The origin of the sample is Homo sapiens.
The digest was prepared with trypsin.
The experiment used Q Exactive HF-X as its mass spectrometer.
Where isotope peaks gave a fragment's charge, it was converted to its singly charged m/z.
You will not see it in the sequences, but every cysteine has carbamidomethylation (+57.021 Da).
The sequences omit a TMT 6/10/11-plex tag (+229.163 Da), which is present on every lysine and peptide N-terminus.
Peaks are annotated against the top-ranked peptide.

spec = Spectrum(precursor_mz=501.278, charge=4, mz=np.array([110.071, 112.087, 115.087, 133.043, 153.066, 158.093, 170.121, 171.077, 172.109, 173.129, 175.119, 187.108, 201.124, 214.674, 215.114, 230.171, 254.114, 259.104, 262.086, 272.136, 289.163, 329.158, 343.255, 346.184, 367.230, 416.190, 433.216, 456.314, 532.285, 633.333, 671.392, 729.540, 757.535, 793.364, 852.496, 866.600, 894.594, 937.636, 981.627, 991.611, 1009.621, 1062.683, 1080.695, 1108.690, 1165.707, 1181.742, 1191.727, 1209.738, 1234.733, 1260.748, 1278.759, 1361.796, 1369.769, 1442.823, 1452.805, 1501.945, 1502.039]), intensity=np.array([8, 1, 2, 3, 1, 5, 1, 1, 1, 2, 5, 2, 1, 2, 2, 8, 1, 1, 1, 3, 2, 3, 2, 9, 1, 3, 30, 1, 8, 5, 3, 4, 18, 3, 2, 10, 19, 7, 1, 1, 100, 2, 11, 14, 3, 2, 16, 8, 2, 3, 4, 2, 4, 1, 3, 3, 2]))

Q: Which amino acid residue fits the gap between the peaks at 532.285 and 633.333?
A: The match is threonine (T): gap 101.048, residue mass 101.048.

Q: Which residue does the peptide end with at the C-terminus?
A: Arginine [R].

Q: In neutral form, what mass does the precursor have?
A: The m/z less the proton mass (1.00728), all multiplied by 4, is 2001.083 Da.

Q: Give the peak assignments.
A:
175.119: y(1)
289.163: y(3)
346.184: y(4)
433.216: y(5)
532.285: y(6)
633.333: y(7)
793.364: y(8)
343.255: b(1)
757.535: b(3)
894.594: b(4)
1009.621: b(5)
1108.690: b(6)
1209.738: b(7)
1369.769: b(8)
158.093: y(1)-NH3
215.114: y(2)-NH3
272.136: y(3)-NH3
329.158: y(4)-NH3
416.190: y(5)-NH3
991.611: b(5)-H2O
1191.727: b(7)-H2O
1452.805: b(9)-H2O
729.540: a(3)
866.600: a(4)
981.627: a(5)
1080.695: a(6)
1181.742: a(7)
173.129: int VT-CO
187.108: int VS
201.124: int VT
259.104: int SGGG
262.086: int TC
110.071: imm(H)
112.087: imm(R-NH3)
133.043: imm(C(cam))
230.171: cleaved tag

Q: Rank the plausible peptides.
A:
* LGKHDVTCTVSGGGR, probability 0.99

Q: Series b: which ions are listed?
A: b1, b3, b4, b5, b6, b7 and b8.

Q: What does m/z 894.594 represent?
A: The peak at m/z 894.594 comes from b(4), that is, the first 4 residues (LGKH), charge 1+.